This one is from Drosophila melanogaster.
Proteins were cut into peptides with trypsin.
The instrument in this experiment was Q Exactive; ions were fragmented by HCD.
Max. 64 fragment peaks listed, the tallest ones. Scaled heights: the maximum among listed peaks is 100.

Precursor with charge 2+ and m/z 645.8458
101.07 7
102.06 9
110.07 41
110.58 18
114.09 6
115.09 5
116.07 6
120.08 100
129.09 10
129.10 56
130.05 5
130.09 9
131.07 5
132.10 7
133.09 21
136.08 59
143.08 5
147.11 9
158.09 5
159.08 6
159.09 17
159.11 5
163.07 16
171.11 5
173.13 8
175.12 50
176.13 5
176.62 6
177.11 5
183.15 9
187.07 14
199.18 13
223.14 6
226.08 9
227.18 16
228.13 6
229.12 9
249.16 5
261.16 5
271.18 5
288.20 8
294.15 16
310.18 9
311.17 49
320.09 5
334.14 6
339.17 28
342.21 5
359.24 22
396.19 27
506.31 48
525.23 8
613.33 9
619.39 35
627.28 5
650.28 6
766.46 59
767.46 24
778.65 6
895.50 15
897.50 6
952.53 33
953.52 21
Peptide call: [Gln->pyro-Glu]-QNIGEFLFALR, near certain, 99%
Modified residues: cyclisation to pyroglutamate on the N-terminus | Error: +0.2 ppm | Matched intensity: 54% | Protein match: Cullin-associated NEDD8-dissociated protein 1 (Cand1, Q9VKY2) | Species: Drosophila melanogaster | Observed mass: 1289.677 Da
Labelled peaks:
* 101.07 = immonium Q
* 102.06 = immonium E
* 120.08 = immonium F
* 158.09 = y1-NH3
* 159.08 = internal GE-CO
* 171.11 = internal IG
* 175.12 = y1
* 187.07 = internal GE
* 226.08 = b2
* 228.13 = internal NI
* 261.16 = internal FL
* 271.18 = y2-NH3
* 288.20 = y2
* 311.17 = a3
* 334.14 = internal GEF
* 339.17 = b3
* 342.21 = y3-NH3
* 359.24 = y3
* 396.19 = b4
* 506.31 = y4
* 525.23 = b5
* 619.39 = y5
* 766.46 = y6
* 895.50 = y7
* 952.53 = y8